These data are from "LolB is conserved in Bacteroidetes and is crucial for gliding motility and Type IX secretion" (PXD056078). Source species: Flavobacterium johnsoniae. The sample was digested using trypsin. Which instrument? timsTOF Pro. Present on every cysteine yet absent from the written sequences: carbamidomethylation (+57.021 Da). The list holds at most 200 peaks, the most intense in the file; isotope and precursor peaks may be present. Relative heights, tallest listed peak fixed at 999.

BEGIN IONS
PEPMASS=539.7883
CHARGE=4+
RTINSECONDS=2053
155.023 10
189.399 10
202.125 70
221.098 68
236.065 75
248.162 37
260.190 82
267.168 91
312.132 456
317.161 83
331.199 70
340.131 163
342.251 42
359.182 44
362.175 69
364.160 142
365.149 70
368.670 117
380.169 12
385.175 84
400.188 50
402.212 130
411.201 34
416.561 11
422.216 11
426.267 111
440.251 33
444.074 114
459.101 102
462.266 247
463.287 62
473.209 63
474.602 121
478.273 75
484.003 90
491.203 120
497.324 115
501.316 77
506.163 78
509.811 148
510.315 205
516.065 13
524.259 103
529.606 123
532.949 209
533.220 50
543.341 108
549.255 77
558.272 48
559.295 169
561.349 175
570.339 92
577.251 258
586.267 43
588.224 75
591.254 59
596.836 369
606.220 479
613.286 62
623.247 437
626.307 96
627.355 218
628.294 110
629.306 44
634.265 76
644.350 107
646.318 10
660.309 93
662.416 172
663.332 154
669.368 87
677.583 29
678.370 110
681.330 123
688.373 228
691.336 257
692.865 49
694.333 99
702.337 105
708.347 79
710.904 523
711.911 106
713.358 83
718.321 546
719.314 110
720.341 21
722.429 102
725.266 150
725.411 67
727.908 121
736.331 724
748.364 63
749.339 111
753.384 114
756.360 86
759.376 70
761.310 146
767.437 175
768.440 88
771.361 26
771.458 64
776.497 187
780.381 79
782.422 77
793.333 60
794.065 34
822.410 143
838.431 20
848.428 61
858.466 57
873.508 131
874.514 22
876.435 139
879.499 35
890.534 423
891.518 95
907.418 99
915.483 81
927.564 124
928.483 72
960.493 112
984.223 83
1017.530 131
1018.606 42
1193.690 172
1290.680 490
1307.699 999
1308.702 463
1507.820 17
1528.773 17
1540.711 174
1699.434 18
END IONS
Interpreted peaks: 248.162 -> y2 +TK, 561.349 -> y5 +VLT, 662.416 -> y6 +T, 890.534 -> y8 +DL, 1018.606 -> y9 +K, 509.811 -> y9(2+), 596.836 -> y11(2+) +SS, 1307.699 -> y12 +N[+0.9840], 710.904 -> y13(2+) +I, 767.437 -> y14(2+) +L, 380.169 -> b3 +QHN, 623.247 -> b5 +QD, 312.132 -> b5(2+), 736.331 -> b6 +L, 368.670 -> b6(2+), 331.199 -> y3-H2O, 543.341 -> y5-H2O, 873.508 -> y8-NH3, 1290.680 -> y12-NH3, 491.203 -> b4-NH3, 606.220 -> b5-NH3, 718.321 -> b6-H2O, 719.314 -> b6-NH3, 874.514 -> y8-NH3 M+1, 1308.702 -> y12 M+1
Putative IDs:
  QHNQDLIN[+0.9840]SSKDLTVLTTK (prob. 0.90)
Monoisotopic mass: 2155.1121 Da
Share of listed intensity explained: 43%
Backbone bonds with an ion: 10 of 18
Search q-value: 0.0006
Observed mass: 2155.124 Da